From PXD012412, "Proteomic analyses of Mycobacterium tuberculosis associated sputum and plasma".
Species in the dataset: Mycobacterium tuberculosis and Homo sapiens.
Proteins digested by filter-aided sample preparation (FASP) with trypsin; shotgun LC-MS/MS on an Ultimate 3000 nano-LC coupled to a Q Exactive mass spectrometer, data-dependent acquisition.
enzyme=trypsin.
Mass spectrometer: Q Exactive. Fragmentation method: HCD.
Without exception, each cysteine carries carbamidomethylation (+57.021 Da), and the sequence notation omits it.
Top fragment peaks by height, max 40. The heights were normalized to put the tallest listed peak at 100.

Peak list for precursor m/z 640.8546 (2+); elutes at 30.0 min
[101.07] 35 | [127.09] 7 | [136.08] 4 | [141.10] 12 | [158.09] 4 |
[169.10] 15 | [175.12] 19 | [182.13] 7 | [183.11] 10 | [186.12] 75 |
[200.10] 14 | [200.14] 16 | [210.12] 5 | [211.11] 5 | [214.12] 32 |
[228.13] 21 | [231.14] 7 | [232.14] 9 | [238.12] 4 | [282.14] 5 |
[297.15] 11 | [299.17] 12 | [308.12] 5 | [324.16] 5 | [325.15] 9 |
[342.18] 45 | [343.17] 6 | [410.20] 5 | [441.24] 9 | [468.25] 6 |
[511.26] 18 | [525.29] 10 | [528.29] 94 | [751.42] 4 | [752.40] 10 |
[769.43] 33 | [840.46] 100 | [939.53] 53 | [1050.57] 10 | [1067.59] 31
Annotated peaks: {"y1": 175.12, "y2": 232.14, "y5": 528.29, "y7": 769.43, "y8": 840.46, "y9": 939.53, "y10": 1067.59, "b2": 214.12, "b3": 342.18, "b4": 441.24, "y1-NH3": 158.09, "y3-NH3": 343.17, "y5-NH3": 511.26, "y7-NH3": 752.40, "y10-NH3": 1050.57, "b3-H2O": 324.16, "b3-NH3": 325.15, "a2": 186.12, "internal-PA-CO": 141.10, "internal-PA": 169.10, "internal-AQ": 200.10, "internal-VQ-CO": 200.14, "internal-VQ": 228.13, "internal-PAQ": 297.15, "internal-QVA": 299.17, "Imm-Q": 101.07}
Interpretation: NVQVAQLPAQGR (prob. 99%)
Modified residues: none; Elemental formula: C54H93N19O17; Matched intensity: 89%; Bonds covered: 7 of 11; Taxon: Homo sapiens; Specificity: one end was not made by the enzyme; Order taken from the database: N1-V2, Q6-L7, P8-Q10